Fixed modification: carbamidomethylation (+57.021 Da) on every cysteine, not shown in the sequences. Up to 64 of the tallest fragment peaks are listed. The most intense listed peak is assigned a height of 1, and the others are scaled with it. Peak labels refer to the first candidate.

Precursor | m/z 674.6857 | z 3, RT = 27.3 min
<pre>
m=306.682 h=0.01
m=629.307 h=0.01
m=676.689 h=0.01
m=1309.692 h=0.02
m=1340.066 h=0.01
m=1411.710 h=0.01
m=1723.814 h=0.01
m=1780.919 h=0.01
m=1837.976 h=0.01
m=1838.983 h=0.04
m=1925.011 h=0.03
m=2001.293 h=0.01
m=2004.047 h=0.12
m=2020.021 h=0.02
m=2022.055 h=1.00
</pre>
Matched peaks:
306.682 y5++
1309.692 y11
1780.919 y16
1837.976 y17
1925.011 y18
2022.055 prec
Top hit: PSGGPGFLSIERPDSRPPR (0.80)
Measured neutral mass: 2021.035 Da

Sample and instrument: Derived from Homo sapiens. The peptides result from digestion with trypsin. Spectra were acquired on maXis.